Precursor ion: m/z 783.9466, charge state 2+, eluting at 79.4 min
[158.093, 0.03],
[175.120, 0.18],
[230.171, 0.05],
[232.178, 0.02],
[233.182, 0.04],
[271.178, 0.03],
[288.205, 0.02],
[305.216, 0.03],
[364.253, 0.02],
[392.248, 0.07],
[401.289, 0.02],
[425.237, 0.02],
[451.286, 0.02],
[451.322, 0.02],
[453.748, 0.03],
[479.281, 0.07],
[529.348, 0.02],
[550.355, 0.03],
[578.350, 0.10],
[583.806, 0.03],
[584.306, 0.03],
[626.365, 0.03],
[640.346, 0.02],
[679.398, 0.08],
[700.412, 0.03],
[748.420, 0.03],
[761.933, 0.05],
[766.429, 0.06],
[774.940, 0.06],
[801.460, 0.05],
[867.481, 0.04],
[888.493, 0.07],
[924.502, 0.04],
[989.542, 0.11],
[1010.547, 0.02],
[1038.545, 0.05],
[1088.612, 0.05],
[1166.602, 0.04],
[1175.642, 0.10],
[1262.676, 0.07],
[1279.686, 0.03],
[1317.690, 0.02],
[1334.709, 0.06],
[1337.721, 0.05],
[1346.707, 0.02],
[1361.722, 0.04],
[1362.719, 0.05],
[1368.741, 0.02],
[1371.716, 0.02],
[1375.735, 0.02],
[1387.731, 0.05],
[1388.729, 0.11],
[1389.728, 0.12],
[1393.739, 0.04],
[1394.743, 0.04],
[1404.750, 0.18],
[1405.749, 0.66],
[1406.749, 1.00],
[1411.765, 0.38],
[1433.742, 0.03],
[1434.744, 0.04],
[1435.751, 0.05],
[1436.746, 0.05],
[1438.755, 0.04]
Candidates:
1) [TMTpro]-SSVTSTGNQLLR 99%
PTMs: a TMTpro tag on the N-terminus; Molecular formula: C59[13C]7H116N18[15N]2O23; Calculated monoisotopic mass: 1565.8698 Da; Precursor mass error: +5.7 ppm; Explained intensity: 31%; Bond coverage: 11 of 11; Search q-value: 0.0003; Protein's organism: Mus musculus; Measured neutral mass: 1565.879 Da; Stretches of unproven order: none
Fragment assignments: y1-NH3 158.093, y1 175.120, y2-NH3 271.178, y2 288.205, cleaved tag 305.216, a1 364.253, b1 392.248, y3 401.289, a2 451.286, b2 479.281, y4 529.348, a3 550.355, b3 578.350, y5-NH3 626.365, b4 679.398, y6 700.412, b5-H2O 748.420, b5 766.429, precursor-H2O²⁺ 774.940, y7 801.460, b6 867.481, y8 888.493, b7 924.502, y9 989.542, a8 1010.547, b8 1038.545, y10 1088.612, b9 1166.602, y11 1175.642, b10 1279.686, b11-NH3 1375.735

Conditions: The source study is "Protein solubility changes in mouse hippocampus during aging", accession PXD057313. Derived from Mus musculus. Experimental condition: run type: fraction series; material: hippocampus; fraction: 40. The proteins had been digested by trypsin. Acquired on Orbitrap Exploris 480 with HCD.